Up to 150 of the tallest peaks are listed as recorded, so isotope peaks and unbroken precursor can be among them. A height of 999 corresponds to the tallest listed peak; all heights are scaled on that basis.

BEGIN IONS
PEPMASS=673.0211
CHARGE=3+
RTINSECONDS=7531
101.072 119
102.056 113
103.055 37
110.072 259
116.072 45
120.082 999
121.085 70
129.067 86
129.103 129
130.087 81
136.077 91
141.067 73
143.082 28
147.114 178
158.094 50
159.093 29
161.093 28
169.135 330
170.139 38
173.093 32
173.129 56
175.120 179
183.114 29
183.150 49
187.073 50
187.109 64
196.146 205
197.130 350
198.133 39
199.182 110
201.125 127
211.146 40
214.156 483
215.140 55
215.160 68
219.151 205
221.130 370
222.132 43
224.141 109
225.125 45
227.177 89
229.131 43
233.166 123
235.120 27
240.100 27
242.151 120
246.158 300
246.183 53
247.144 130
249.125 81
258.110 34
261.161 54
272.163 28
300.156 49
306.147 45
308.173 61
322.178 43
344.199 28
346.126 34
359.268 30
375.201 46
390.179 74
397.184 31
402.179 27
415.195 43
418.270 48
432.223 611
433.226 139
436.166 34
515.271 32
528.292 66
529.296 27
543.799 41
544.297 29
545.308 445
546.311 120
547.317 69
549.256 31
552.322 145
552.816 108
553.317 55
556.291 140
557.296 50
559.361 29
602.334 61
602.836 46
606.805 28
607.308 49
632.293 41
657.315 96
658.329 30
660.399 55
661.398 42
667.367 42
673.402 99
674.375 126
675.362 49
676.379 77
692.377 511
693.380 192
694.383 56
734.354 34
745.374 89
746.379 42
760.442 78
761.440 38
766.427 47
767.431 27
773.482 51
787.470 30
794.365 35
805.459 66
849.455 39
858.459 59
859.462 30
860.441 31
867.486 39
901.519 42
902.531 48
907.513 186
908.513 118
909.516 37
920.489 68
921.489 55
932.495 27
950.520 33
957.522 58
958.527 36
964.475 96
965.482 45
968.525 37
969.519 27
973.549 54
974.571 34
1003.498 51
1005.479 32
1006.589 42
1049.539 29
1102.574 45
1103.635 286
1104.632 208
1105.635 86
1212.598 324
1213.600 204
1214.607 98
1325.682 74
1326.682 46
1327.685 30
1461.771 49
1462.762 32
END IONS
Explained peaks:
175.12 → y1 +R
246.16 → y2 +A
375.20 → y3 +E
432.22 → y4 +G
545.31 → y5 +L
692.38 → y6 +F
805.46 → y7 +I
920.49 → y8 +D
1049.54 → y9 +E
1461.77 → y13
249.13 → b2 +TF
306.15 → b3 +G
556.29 → b5 +IH
766.43 → b7 +PL
867.49 → b8 +T
968.53 → b9 +T
1212.60 → b11 +ED
606.81 → b11 2+
1325.68 → b12 +I
158.09 → y1-NH3
229.13 → y2-NH3
415.20 → y4-NH3
950.52 → b9-H2O
221.13 → a2
183.15 → PL-CO internal
187.07 → GE internal
197.13 → LT-H2O internal
211.15 → PL internal
215.14 → LT internal
233.17 → IF-CO internal
235.12 → HP internal
240.10 → GEA-H2O internal
258.11 → GEA internal
261.16 → IF internal
300.16 → LGE internal
308.17 → GIH internal
346.13 → TED internal
657.32 → PLTTED internal
102.06 → immonium E
110.07 → immonium H
120.08 → immonium F
121.09 → immonium F iso1
198.13 → LT-H2O internal iso1
222.13 → a2 iso1
433.23 → y4 iso1
546.31 → y5 iso1
547.32 → y5 iso2
557.30 → b5 iso1
693.38 → y6 iso1
694.38 → y6 iso2
767.43 → b7 iso1
921.49 → y8 iso1
969.52 → b9 iso1
1213.60 → b11 iso1
1214.61 → b11 iso2
1326.68 → b12 iso1
1327.69 → b12 iso2
Candidate peptides:
#1 TFGIHPLTTEDIFLGEAR, 0.99
Modified residues: none; Intensity explained: 51%; Observed mass: 2016.041 Da
Another precursor seems to contribute: QLPVFC[Carbamidomethyl]QLLVK [z=2] - y1 147.11, b2 242.15, y2 246.18, y3 359.27, b6 745.37, y6 760.44, y7 907.51, y9 1103.64

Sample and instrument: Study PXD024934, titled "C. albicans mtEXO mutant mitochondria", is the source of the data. The specimen is from Candida albicans. Experimental condition: material: isolated mitochondria; extract: FASP trypsin digest. enzyme=trypsin. Note that the data were acquired on LTQ Orbitrap Elite with HCD fragmentation.